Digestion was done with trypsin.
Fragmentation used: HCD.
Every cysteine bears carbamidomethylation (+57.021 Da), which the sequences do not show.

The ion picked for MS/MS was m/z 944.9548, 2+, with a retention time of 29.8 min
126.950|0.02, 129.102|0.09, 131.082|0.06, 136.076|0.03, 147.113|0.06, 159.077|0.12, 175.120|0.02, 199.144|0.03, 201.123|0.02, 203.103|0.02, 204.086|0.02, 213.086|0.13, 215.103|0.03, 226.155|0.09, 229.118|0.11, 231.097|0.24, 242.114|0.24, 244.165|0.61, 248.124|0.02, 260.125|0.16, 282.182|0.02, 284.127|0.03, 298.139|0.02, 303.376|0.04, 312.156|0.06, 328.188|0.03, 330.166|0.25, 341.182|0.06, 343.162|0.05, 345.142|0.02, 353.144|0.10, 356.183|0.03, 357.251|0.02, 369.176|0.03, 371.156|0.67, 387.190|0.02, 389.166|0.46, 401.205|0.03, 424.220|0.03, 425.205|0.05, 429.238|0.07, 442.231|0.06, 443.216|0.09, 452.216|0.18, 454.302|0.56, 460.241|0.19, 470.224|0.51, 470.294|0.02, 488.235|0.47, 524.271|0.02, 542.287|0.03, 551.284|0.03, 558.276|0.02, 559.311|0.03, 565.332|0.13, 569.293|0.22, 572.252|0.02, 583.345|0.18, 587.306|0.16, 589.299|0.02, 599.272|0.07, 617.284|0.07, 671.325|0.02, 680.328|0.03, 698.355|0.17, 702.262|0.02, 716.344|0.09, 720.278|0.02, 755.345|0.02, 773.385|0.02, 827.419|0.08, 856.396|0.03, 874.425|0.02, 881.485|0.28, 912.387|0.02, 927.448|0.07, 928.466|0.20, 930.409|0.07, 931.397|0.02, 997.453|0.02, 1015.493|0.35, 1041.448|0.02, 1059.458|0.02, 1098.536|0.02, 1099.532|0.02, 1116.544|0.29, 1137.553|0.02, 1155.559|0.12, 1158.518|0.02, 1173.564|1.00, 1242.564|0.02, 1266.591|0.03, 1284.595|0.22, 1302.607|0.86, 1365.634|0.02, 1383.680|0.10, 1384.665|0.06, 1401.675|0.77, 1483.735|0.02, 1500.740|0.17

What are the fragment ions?
129.102 -> y1-H2O+, 131.082 -> a2+, 147.113 -> y1+, 159.077 -> b2+, 199.144 -> internal-VV, 201.123 -> internal-EV-CO, 203.103 -> internal-TE-CO, 213.086 -> internal-TE-H2O, 226.155 -> y2-H2O+, 229.118 -> internal-EV, 231.097 -> internal-TE, 242.114 -> b3-H2O+, 244.165 -> y2+, 260.125 -> b3+, 312.156 -> internal-TEV-H2O, 328.188 -> internal-EVV, 330.166 -> internal-TEV, 357.251 -> y3+, 371.156 -> b4-H2O+, 387.190 -> internal-VEGT, 389.166 -> b4+, 401.205 -> internal-ATEV, 429.238 -> internal-TEVV, 454.302 -> y4+, 460.241 -> a5+, 470.224 -> b5-H2O+, 488.235 -> b5+, 559.311 -> a6+, 565.332 -> y5-H2O+, 569.293 -> b6-H2O+, 583.345 -> y5+, 587.306 -> b6+, 716.344 -> b7+, 827.419 -> y7+, 856.396 -> b9-H2O+, 928.466 -> y8+, 1015.493 -> y9+, 1098.536 -> y10-H2O+, 1099.532 -> y10-H2O+ M+1, 1116.544 -> y10+, 1155.559 -> y11-H2O+, 1173.564 -> y11+, 1284.595 -> y12-H2O+, 1302.607 -> y12+, 1401.675 -> y13+, 1500.740 -> y14+

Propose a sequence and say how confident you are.
SATEVVEGTSTEDEPLPK (near certain)

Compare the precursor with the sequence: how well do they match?
Since the calculated m/z is 944.9547, the error works out to +0.1 ppm.

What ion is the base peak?
mz=1173.564; ion=y11+; description=the last 11 residues (GTSTEDEPLPK), charge 1+